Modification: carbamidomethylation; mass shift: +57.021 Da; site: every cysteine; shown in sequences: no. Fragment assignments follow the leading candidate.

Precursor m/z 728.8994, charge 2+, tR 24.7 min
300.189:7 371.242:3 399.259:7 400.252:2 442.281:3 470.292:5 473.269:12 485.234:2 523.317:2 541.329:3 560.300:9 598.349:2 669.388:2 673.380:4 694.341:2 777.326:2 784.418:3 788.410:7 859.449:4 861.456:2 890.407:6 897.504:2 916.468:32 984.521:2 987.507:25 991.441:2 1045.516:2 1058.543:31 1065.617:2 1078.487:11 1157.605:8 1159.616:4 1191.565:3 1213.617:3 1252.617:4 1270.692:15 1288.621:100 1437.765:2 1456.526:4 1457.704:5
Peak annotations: 473.269 y4, 560.300 y5 +S, 673.380 y6 +L, 788.410 y7 +D, 859.449 y8 +A, 916.468 y9 +G, 987.507 y10 +A, 1058.543 y11 +A, 1157.605 y12 +V, 1270.692 y13 +I, 300.189 b3 +SVI, 399.259 b4 +V, 470.292 b5 +A, 541.329 b6 +A, 598.349 b7 +G, 669.388 b8 +A, 784.418 b9 +D, 897.504 b10 +L, 984.521 b11 +S, 523.317 b6-H2O
Ranking:
#1 SVIVAAGADLSPTQK 0.99
Molecular formula: C63H109N17O22 | Calculated monoisotopic mass: 1455.7933 Da | Mass error: -6.2 ppm | Bonds covered: 10 of 14 | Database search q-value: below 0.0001 | Protein: Uncharacterized protein (PDIGIT_LOCUS2142, A0A9W4U655) | Protein positions: 585-599 | Species: Periconia digitata | Precursor neutral mass: 1455.784 Da | Stretches of unproven order: S1-V2, P12-K15
Likely interfering peptide: AVPLSTIEDEDAAK (2+, m/z 729.86): 777.326 y7, 890.407 y8, 1078.487 y10, 1191.565 y11, 1288.621 y12

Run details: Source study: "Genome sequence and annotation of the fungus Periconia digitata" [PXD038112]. Organism of origin: Periconia digitata. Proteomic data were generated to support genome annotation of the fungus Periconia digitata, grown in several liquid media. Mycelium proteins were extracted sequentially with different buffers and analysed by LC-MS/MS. Sample details: strain: Y3 (CNCM I-4278); material: mycelium. The enzyme used for digestion was trypsin. Analysis was carried out on timsTOF Pro.